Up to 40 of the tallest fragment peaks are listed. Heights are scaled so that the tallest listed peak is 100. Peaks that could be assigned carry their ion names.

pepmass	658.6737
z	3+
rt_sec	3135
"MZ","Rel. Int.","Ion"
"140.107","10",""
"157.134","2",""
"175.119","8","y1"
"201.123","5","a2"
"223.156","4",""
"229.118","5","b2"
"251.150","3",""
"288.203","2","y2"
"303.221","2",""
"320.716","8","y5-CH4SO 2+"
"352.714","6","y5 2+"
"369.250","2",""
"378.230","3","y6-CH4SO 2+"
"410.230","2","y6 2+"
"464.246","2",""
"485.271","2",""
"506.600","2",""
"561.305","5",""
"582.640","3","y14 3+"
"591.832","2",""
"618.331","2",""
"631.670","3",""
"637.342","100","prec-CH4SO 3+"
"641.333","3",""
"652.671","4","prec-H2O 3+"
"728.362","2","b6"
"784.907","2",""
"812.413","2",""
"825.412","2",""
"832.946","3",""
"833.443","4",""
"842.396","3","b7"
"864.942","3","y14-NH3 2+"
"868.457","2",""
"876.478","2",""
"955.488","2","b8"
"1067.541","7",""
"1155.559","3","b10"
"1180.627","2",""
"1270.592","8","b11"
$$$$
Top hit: VEVERDNLAEDIM[+15.9949]RLR
Confidence in the match: secure, 99%
Modifications: oxidation on M13
Protein match: Vimentin (VIM, P08670)
Protein positions: 171-186
Protein's organism: Homo sapiens
Measured neutral mass: 1972.999 Da

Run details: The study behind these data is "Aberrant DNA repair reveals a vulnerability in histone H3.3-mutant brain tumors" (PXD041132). Sample source (organism): Homo sapiens. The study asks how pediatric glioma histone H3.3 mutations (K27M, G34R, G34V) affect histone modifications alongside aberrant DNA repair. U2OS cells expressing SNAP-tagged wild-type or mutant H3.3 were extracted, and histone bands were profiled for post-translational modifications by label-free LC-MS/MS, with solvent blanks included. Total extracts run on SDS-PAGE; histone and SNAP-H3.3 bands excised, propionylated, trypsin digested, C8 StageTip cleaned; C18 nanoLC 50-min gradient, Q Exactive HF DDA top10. Sample conditions: strain: U2OS; material: cells (histone gel bands from total extract). Cleavage enzyme: trypsin. Data were collected with HCD fragmentation on Q Exactive HF.